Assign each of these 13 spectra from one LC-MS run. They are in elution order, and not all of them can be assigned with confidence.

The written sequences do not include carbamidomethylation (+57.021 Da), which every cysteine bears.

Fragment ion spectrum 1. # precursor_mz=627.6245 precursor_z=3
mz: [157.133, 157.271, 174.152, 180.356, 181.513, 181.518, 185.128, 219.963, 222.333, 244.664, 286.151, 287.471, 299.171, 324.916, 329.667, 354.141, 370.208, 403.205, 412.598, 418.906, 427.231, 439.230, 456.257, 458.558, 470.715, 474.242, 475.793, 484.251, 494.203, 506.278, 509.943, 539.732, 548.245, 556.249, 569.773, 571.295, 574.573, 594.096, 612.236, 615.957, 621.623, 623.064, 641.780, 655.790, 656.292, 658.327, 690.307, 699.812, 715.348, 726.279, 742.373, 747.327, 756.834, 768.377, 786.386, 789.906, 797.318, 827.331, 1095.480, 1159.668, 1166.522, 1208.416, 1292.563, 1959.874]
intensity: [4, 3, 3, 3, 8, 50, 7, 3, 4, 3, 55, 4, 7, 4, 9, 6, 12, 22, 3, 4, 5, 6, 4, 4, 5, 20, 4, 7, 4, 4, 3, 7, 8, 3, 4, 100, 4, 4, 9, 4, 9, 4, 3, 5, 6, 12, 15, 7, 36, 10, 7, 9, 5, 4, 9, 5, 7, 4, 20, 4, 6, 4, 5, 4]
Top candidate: ALNAGGPGGGGGGGDAGSPAGGGGR (high)
Modified residues: none
Backbone bonds with an ion: 11 of 24
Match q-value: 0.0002
Observed mass: 1879.852 Da
Labelled peaks: 403.205: y_5, 474.242: y_6, 571.295: y_7, 286.151: y_7²⁺, 658.327: y_8, 329.667: y_8²⁺, 715.348: y_9, 786.386: y_10, 185.128: b_2, 299.171: b_3, 370.208: b_4, 427.231: b_5, 484.251: b_6, 1095.480: b_15, 1166.522: b_16, 768.377: y_10-H2O, 470.715: y_12-H2O²⁺, 556.249: y_15-H2O²⁺, 641.780: y_18-H2O²⁺, 690.307: y_19-H2O²⁺, 747.327: y_21-H2O²⁺, 1292.563: b_18-H2O, 157.133: a_2, 456.257: a_6, 621.623: prec-H2O³⁺

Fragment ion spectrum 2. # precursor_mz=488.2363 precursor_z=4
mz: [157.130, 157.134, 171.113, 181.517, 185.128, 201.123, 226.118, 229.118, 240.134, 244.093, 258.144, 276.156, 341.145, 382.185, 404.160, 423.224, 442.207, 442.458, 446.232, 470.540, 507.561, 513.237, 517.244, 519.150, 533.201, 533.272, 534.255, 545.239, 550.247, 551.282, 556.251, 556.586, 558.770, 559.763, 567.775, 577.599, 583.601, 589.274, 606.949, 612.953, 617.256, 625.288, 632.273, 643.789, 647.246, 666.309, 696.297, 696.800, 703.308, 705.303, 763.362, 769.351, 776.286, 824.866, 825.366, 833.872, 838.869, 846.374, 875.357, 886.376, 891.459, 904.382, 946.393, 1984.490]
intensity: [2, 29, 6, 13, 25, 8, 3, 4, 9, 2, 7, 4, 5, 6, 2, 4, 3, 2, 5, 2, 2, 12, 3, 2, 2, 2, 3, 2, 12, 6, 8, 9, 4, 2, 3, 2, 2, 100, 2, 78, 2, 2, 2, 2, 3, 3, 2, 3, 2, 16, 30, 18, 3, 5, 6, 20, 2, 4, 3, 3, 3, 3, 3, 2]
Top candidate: LAVEKCDQDKPDQFEK (very high)
Modified residues: only the fixed ones
Backbone bonds with an ion: 13 of 15
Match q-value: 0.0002
Observed mass: 1948.916 Da
Labelled peaks: 276.156: y_2, 423.224: y_3, 551.282: y_4, 666.309: y_5, 763.362: y_6, 382.185: y_6²⁺, 891.459: y_7, 446.232: y_7²⁺, 567.775: y_9²⁺, 625.288: y_10²⁺, 705.303: y_11²⁺, 470.540: y_11³⁺, 769.351: y_12²⁺, 513.237: y_12³⁺, 833.872: y_13²⁺, 556.251: y_13³⁺, 589.274: y_14³⁺, 442.207: y_14⁴⁺, 612.953: y_15³⁺, 185.128: b_2, 258.144: y_2-H2O, 533.272: y_4-H2O, 534.255: y_4-NH3, 558.770: y_9-H2O²⁺, 696.297: y_11-H2O²⁺, 824.866: y_13-H2O²⁺, 825.366: y_13-NH3²⁺, 157.134: a_2, 171.113: int AV, 201.123: int VE-CO, 229.118: int VE, 244.093: int DQ, 341.145: int PDQ, 404.160: int KCD, 517.244: int VEKC, 519.150: int CDQD, 533.201: int EKCD, 617.256: int PDQFE, 442.458: y_14⁴⁺ iso1, 556.586: y_13³⁺ iso1, 696.800: y_11-H2O²⁺ iso1

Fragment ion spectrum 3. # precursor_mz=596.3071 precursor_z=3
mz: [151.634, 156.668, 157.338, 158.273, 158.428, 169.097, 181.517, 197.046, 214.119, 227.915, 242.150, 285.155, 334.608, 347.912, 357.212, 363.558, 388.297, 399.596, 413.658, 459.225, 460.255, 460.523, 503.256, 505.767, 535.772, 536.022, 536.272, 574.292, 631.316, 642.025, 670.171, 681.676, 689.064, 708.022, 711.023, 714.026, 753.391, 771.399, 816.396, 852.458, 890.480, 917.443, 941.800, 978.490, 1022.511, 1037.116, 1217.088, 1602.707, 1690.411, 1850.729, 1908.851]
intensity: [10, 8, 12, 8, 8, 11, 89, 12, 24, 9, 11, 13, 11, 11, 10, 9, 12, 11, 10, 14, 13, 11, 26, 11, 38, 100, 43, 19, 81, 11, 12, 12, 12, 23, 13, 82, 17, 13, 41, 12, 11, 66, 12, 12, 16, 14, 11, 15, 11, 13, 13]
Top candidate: AAAATGAGLSVTGQGAGGGGQK (high)
Modified residues: none
Backbone bonds with an ion: 8 of 21
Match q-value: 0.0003
Observed mass: 1785.899 Da
Labelled peaks: 503.256: y_6, 574.292: y_7, 631.316: y_8, 816.396: y_10, 917.443: y_11, 459.225: y_11²⁺, 214.119: b_3, 285.155: b_4, 771.399: b_10, 753.391: b_10-H2O, 852.458: b_11-H2O, 242.150: int AGL, 357.212: int GLSV

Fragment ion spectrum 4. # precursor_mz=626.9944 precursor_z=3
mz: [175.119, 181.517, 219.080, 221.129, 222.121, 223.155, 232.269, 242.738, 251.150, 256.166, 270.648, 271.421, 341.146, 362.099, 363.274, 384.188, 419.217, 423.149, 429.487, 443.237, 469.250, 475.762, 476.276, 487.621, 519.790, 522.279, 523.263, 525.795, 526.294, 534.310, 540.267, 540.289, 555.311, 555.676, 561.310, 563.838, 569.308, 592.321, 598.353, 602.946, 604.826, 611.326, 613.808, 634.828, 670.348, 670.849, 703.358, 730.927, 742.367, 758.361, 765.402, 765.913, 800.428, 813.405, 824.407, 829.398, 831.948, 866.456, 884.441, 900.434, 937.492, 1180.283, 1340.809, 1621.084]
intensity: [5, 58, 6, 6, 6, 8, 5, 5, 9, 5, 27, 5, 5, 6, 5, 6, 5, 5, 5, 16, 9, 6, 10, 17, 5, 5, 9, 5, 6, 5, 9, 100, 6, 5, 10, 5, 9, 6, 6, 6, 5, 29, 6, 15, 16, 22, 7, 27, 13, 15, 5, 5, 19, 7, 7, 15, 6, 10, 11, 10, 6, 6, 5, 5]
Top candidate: HIKDMQLLAAM[+15.9949]APPGGGR (very high)
Modified residues: oxidation on M11
Backbone bonds with an ion: 9 of 17
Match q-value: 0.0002
Observed mass: 1877.961 Da
Labelled peaks: 175.119: y_1, 443.237: y_5, 222.121: y_5²⁺, 540.289: y_6, 270.648: y_6²⁺, 611.326: y_7, 758.361: y_8, 829.398: y_9, 900.434: y_10, 251.150: b_2, 866.456: b_7, 525.795: b_9²⁺, 561.310: b_10²⁺, 634.828: b_11²⁺, 670.348: b_12²⁺, 523.263: y_6-NH3, 765.402: y_9-CH4SO, 223.155: a_2, 219.080: int AM[+15.9949], 256.166: int LAA, 526.294: b_9²⁺ iso1, 670.849: b_12²⁺ iso1

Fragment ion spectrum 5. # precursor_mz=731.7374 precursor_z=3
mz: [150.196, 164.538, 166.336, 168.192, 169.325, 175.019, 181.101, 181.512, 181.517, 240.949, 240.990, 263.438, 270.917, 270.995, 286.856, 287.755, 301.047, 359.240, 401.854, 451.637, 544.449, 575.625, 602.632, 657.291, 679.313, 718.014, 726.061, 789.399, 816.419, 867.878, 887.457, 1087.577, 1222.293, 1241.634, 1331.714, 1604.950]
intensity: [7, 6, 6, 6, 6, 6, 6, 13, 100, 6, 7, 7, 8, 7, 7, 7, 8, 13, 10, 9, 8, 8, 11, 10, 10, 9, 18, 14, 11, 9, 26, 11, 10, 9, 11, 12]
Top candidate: GPRPLKETVQTVAQDVDALR (low)
Observed mass: 2192.190 Da
Labelled peaks: 359.240: y_3, 816.419: y_7, 887.457: y_8, 1087.577: y_10, 726.061: prec-NH3³⁺

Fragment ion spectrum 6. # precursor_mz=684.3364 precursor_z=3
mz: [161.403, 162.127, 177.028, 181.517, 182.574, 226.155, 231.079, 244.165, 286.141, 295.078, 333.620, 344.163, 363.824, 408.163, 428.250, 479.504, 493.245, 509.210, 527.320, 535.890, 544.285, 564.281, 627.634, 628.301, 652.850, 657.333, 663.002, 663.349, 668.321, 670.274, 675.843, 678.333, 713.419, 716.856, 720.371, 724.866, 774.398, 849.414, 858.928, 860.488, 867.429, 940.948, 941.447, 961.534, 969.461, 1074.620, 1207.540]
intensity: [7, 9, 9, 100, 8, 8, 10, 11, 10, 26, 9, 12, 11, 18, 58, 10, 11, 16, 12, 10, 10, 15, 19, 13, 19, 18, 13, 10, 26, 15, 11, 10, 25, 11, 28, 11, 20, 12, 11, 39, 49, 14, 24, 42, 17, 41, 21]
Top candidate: LGM[+15.9949]GEVIKGWDEGVAQMSK (very high)
Modified residues: oxidation on M3
Backbone bonds with an ion: 13 of 18
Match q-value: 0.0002
Observed mass: 2049.987 Da
Labelled peaks: 493.245: y_4, 564.281: y_5, 663.349: y_6, 720.371: y_7, 849.414: y_8, 1207.540: y_11, 668.321: y_12²⁺, 724.866: y_13²⁺, 774.398: y_14²⁺, 867.429: y_16²⁺, 940.948: y_17²⁺, 627.634: y_17³⁺, 969.461: y_18²⁺, 544.285: b_10²⁺, 663.002: prec-CH4SO³⁺, 678.333: prec-H2O³⁺, 286.141: int GEV, 941.447: y_17²⁺ iso1

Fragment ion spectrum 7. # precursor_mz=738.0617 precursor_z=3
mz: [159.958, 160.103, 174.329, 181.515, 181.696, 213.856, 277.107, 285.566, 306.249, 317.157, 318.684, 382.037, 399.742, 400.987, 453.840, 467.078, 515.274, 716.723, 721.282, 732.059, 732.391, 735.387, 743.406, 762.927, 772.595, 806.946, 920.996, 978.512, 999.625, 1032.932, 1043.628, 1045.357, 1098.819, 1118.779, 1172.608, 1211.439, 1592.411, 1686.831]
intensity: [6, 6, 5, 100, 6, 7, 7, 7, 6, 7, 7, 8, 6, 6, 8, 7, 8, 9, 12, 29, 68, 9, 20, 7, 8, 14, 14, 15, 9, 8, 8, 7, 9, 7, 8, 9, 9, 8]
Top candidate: QKDLDAGRLPDFLPETAAVR (low)
Observed mass: 2211.163 Da
Labelled peaks: 743.406: y_7, 806.946: y_15²⁺, 920.996: y_17²⁺, 978.512: y_18²⁺, 735.387: b_13²⁺, 732.059: prec-H2O³⁺, 732.391: prec-NH3³⁺

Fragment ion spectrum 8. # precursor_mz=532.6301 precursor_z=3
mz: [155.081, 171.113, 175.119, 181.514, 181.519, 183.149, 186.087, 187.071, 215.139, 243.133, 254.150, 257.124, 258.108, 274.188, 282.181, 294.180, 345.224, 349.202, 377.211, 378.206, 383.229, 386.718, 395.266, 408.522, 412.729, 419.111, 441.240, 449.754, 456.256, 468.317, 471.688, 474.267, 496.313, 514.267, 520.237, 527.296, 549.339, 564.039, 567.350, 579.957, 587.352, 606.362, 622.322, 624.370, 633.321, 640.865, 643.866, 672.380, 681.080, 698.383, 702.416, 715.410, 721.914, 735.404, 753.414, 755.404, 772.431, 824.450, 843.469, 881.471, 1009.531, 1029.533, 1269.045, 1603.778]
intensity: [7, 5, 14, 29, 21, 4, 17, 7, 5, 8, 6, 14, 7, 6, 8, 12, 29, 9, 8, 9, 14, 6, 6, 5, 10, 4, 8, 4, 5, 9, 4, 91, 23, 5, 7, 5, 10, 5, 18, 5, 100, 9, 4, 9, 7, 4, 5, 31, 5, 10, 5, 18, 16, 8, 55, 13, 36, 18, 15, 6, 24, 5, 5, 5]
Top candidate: TPLALAGEAGQLEAVR (very high)
Modified residues: none
Backbone bonds with an ion: 12 of 15
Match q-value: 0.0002
Observed mass: 1594.868 Da
Labelled peaks: 175.119: y_1, 274.188: y_2, 345.224: y_3, 474.267: y_4, 587.352: y_5, 294.180: y_5²⁺, 715.410: y_6, 772.431: y_7, 386.718: y_7²⁺, 843.469: y_8, 1029.533: y_10, 383.229: b_4, 496.313: b_5, 567.350: b_6, 624.370: b_7, 753.414: b_8, 824.450: b_9, 881.471: b_10, 1009.531: b_11, 456.256: y_4-H2O, 698.383: y_6-NH3, 349.202: y_6-H2O²⁺, 755.404: y_7-NH3, 378.206: y_7-NH3²⁺, 549.339: b_6-H2O, 606.362: b_7-H2O, 735.404: b_8-H2O, 171.113: a_2, 468.317: a_5, 186.087: int GQ, 187.071: int GE, 215.139: int LE-CO, 243.133: int LE, 257.124: int AGQ, 258.108: int AGE, 282.181: int PLA, 395.266: int PLAL

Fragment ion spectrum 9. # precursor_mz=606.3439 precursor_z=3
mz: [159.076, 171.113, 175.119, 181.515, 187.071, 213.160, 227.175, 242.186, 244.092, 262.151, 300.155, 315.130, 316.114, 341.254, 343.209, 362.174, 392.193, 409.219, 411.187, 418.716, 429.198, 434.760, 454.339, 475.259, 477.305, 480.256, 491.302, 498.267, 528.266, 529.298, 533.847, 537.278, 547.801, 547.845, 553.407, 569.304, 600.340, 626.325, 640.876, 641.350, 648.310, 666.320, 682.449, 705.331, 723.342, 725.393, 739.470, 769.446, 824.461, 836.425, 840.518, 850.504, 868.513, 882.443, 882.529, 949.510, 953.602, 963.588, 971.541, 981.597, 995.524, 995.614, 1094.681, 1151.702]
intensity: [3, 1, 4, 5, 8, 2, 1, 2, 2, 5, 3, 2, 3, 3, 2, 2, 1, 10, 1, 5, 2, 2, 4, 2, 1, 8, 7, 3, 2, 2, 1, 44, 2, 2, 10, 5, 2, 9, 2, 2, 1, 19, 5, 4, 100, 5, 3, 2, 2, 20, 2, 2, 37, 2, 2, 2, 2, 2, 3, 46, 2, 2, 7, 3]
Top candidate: KLVLVEGELLGEGAFSR (very high)
Modified residues: none
Backbone bonds with an ion: 15 of 16
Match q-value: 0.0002
Observed mass: 1816.010 Da
Labelled peaks: 175.119: y_1, 262.151: y_2, 409.219: y_3, 480.256: y_4, 537.278: y_5, 666.320: y_6, 723.342: y_7, 362.174: y_7²⁺, 836.425: y_8, 418.716: y_8²⁺, 949.510: y_9, 475.259: y_9²⁺, 242.186: b_2, 341.254: b_3, 454.339: b_4, 553.407: b_5, 682.449: b_6, 739.470: b_7, 868.513: b_8, 434.760: b_8²⁺, 981.597: b_9, 491.302: b_9²⁺, 1094.681: b_10, 547.845: b_10²⁺, 1151.702: b_11, 640.876: b_12²⁺, 392.193: y_3-NH3, 648.310: y_6-H2O, 705.331: y_7-H2O, 850.504: b_8-H2O, 963.588: b_9-H2O, 840.518: a_8, 953.602: a_9, 600.340: prec-H2O³⁺, 159.076: int EG-CO, 171.113: int LG, 187.071: int EG, 213.160: int LV, 227.175: int LL, 244.092: int GEG, 300.155: int GEL, 315.130: int GEGA, 316.114: int EGE, 429.198: int EGEL
Further peaks fit a co-eluting peptide: ANGNGNLVAALVVGPEPAR [z=3] - 343.209: y_3, 569.304: y_5, 626.325: y_6, 725.393: y_7, 824.461: y_8, 882.443: b_10, 995.524: b_11

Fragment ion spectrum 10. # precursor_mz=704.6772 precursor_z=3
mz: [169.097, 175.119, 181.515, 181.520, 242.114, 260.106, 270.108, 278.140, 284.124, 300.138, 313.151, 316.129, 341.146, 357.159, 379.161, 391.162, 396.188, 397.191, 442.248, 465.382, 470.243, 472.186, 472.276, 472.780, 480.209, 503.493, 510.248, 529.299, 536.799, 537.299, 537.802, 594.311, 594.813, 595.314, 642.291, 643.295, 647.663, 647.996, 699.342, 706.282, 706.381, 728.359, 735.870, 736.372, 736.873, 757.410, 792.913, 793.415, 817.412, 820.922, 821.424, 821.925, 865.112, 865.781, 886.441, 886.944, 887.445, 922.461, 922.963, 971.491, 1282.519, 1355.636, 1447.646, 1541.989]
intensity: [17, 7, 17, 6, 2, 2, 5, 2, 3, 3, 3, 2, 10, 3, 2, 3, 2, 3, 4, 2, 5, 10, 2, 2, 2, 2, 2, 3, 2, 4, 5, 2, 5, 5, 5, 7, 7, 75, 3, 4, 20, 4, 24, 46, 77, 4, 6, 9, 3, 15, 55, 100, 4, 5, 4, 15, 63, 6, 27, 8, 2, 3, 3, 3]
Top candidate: GDPAMGLPADDEAREIWLR (high)
Modified residues: none
Backbone bonds with an ion: 8 of 18
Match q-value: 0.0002
Observed mass: 2111.010 Da
Labelled peaks: 175.119: y_1, 472.276: y_7²⁺, 536.799: y_8²⁺, 594.311: y_9²⁺, 735.870: y_12²⁺, 820.922: y_14²⁺, 886.441: y_15²⁺, 270.108: b_3, 341.146: b_4, 472.186: b_5, 642.291: b_7, 242.114: a_3, 313.151: a_4, 472.780: y_7²⁺ iso1

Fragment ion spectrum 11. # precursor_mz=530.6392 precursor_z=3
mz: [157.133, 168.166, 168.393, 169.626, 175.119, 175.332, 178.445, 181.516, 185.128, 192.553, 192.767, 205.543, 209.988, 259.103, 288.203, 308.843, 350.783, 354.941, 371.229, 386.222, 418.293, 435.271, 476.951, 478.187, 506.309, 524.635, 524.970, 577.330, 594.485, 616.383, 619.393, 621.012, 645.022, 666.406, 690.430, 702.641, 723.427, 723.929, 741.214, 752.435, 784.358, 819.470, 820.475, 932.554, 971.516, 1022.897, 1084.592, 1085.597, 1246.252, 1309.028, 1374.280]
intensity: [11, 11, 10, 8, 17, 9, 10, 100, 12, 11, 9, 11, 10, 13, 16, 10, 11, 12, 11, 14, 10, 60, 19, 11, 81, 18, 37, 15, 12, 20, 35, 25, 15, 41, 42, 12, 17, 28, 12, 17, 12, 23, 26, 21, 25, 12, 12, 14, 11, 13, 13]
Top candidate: SGNTGLKIEALAFLR (very high)
Modified residues: none
Backbone bonds with an ion: 10 of 14
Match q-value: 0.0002
Observed mass: 1588.896 Da
Labelled peaks: 175.119: y_1, 288.203: y_2, 435.271: y_3, 506.309: y_4, 619.393: y_5, 690.430: y_6, 819.470: y_7, 932.554: y_8, 666.406: y_12²⁺, 723.427: y_13²⁺, 259.103: b_3, 386.222: b_8²⁺, 971.516: b_10, 1084.592: b_11, 524.635: prec-H2O³⁺, 157.133: int AL-CO, 185.128: int AL, 371.229: int KIE, 723.929: y_13²⁺ iso1, 1085.597: b_11 iso1

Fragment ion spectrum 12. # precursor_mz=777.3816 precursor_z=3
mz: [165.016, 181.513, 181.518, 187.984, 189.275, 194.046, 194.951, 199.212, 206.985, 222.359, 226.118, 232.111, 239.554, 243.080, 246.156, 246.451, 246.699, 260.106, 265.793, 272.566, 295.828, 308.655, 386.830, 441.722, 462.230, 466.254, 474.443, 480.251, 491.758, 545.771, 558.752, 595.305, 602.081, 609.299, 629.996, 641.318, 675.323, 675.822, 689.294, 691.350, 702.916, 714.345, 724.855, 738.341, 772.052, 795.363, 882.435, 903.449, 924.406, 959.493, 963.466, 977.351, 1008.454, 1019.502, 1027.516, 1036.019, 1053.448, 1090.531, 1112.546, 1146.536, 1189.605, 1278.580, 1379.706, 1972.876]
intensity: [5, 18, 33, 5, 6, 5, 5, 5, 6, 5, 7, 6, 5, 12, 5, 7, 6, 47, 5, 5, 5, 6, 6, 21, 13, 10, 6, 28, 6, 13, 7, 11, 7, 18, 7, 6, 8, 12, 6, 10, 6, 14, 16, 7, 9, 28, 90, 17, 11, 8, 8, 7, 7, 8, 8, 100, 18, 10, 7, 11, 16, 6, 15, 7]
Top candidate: MQPQIDHTGPIMVPAGFDTFK (high)
Modified residues: none
Backbone bonds with an ion: 7 of 20
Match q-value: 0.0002
Observed mass: 2329.123 Da
Labelled peaks: 714.345: y_6, 882.435: y_8, 441.722: y_8²⁺, 1112.546: y_10, 1379.706: y_13, 1036.019: y_19²⁺, 260.106: b_2, 1008.454: b_9, 675.323: b_12²⁺, 724.855: b_13²⁺, 243.080: b_2-NH3, 232.111: a_2, 226.118: int QP, 675.822: b_12²⁺ iso1

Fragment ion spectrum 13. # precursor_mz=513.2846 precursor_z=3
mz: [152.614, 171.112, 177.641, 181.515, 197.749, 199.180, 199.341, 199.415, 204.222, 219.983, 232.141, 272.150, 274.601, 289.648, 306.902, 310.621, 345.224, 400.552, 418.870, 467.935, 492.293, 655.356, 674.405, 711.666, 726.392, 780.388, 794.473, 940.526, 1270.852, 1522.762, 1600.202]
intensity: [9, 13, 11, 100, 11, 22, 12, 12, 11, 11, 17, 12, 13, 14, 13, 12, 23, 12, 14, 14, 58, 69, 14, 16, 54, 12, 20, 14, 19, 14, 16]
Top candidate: GIIANETLAYFIGR (very high)
Modified residues: none
Backbone bonds with an ion: 7 of 13
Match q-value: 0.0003
Observed mass: 1536.832 Da
Labelled peaks: 232.141: y_2, 345.224: y_3, 492.293: y_4, 655.356: y_5, 726.392: y_6, 940.526: y_8, 171.112: b_2

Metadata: Sample species: Chlamydomonas reinhardtii. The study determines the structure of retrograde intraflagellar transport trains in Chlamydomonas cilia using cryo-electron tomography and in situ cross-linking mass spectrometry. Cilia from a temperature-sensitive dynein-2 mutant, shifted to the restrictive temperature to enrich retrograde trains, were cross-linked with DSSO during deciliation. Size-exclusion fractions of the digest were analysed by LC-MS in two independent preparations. Sample details: strain: CC-4422 (dhc1b-3, mt+); genotype: dhc1b-3 temperature-sensitive dynein-2 heavy chain mutant; material: cilia; treatment: 34 °C for 10 hours, in situ DSSO cross-linking; medium: Tris-acetate-phosphate (TAP); extract: DSSO cross-linked peptides, size exclusion chromatography fraction; fraction: SEC C4. Peptides were generated by digestion with trypsin. The peptides were measured on Orbitrap Eclipse.